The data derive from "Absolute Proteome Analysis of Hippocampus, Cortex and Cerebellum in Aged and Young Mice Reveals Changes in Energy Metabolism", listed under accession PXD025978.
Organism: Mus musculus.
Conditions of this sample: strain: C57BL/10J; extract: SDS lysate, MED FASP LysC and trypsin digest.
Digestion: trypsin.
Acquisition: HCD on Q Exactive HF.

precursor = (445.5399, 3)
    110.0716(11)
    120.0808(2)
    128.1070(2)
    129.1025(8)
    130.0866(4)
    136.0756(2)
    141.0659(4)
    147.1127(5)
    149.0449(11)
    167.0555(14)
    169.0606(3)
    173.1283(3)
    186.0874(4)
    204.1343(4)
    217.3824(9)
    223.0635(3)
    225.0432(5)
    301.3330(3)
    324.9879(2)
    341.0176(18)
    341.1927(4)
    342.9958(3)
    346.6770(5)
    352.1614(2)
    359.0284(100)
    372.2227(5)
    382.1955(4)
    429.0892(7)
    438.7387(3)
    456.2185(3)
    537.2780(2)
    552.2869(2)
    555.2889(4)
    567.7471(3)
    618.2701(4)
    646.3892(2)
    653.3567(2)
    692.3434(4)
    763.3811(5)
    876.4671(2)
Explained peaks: 147.11 y1 +K | 567.75 y9++ | 618.27 y10++ +T | 129.10 y1-H2O | 130.09 y1-NH3 | 173.13 a2 | 136.08 immonium Y
Assignment: VTASDRYCYEK 90%
Calculated mass: 1333.5973 Da | Matched intensity: 10% | Bonds covered: 3 of 10 | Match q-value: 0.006 | Protein: Disintegrin and metalloproteinase domain-containing protein 22 (Adam22, Q9R1V6) | Protein positions: 560-570 | Protein's organism: Mus musculus | Precursor neutral mass: 1333.598 Da
Likely interfering peptide: ANIRNM[+15.9949]SVIAHVDHGK (4+), giving 186.09 b2 | 204.13 y2 | 341.19 y3 | 456.22 y4 | 555.29 y5 | 692.34 y6 | 763.38 y7 | 876.47 y8